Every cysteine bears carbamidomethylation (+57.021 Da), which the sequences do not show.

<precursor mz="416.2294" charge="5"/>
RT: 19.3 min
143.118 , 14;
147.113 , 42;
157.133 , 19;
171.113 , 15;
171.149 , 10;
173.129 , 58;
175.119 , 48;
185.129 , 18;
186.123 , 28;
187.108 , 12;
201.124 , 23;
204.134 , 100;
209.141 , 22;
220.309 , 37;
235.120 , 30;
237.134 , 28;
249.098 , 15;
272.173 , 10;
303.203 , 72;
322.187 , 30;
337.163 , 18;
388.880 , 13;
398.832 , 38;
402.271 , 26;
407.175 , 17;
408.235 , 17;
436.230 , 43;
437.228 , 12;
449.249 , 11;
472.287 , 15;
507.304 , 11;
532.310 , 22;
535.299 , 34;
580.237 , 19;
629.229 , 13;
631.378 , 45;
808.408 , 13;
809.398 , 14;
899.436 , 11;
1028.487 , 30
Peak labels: y2 at 204.134 | y3 at 303.203 | b4 at 436.230 | y1 at 147.113 | b5 at 535.299 | y2-18 at 186.123 | y4 at 402.271 | internal PHSEE at 580.237 | internal AQH at 337.163 | a4 at 408.235 | b2 at 171.113 | a2 at 143.118 | y2-17 at 187.108 | internal PTLH at 449.249 | a5 at 507.304
Candidate: VAQHVPTLHPHSEELVVGK
How sure: 0.90
PTMs: none; Calculated mass: 2076.1116 Da; Mass error: -0.5 ppm; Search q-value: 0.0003; Protein match: Small GTP-binding protein sar1 (PF3D7_0416800, Q8I1S0); Position in protein: 45-63; Organism: Plasmodium falciparum; Neutral mass: 2076.111 Da; Residues whose order the peaks leave open: V1-A2, Q3-H4, P6-L15

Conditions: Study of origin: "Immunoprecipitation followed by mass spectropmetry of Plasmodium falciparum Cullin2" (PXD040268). Species of origin: Plasmodium falciparum 3D7. Experimental condition: material: asexual blood-stage parasites (saponin-isolated); genotype: PfCullin-2-cDDHA knock-in (HA-tagged); treatment: bait PfCullin-2-HA; extract: anti-HA immunoprecipitate. Proteins were subjected to digestion with trypsin. Peptides were fragmented with HCD and the spectra were recorded on Q Exactive HF.